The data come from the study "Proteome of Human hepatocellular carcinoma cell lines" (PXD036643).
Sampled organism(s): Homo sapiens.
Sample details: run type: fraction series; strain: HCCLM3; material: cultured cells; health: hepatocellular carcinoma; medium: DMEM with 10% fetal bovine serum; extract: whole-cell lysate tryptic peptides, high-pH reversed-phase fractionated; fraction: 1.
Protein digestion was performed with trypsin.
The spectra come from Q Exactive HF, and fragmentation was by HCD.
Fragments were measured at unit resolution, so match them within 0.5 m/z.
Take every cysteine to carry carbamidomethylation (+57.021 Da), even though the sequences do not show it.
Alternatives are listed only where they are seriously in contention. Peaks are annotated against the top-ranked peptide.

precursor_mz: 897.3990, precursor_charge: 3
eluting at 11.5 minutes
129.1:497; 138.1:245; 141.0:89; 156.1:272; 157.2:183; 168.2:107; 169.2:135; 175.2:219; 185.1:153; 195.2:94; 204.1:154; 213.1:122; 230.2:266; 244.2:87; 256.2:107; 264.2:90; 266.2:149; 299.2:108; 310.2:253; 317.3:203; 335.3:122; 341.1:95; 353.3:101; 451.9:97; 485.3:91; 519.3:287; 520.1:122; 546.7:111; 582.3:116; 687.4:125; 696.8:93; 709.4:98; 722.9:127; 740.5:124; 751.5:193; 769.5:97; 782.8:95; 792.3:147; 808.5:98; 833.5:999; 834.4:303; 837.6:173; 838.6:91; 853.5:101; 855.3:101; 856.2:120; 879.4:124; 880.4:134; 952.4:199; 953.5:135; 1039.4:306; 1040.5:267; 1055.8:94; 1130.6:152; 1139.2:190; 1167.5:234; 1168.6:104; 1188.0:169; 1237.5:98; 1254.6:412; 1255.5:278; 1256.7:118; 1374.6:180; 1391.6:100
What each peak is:
- 175.2: y1 +R
- 519.3: y4 +NTE
- 808.5: y7 +SSD
- 952.4: y9 +GS
- 1039.4: y10 +S
- 1167.5: y11 +Q
- 1254.6: y12 +S
- 1391.6: y13 +H
- 853.5: y16^2 +ADQ
- 1139.2: y23^2
- 792.3: y24^3 +P
- 230.2: b2 +TK
- 317.3: b3 +S
- 256.2: b5^2 +PP
- 582.3: b6 +A
- 335.3: b7^2 +S
- 1237.5: y12-NH3
- 1374.6: y13-NH3
- 751.5: y14-H2O^2
- 213.1: b2-NH3
- 299.2: b3-H2O
- 520.1: y4+i
- 953.5: y9+i
- 1168.6: y11+i
- 1255.5: y12+i
Top candidate: TKSPPASSAASADQHSQSGSSSDNTER
Confidence: near certain
Modified residues: none
Elemental formula: C104H168N36O48
Matched intensity: 40%
Bonds covered: 15 of 26
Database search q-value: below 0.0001
Source protein: YY1-associated factor 2 (YAF2, Q8IY57)
Position in protein: 134-160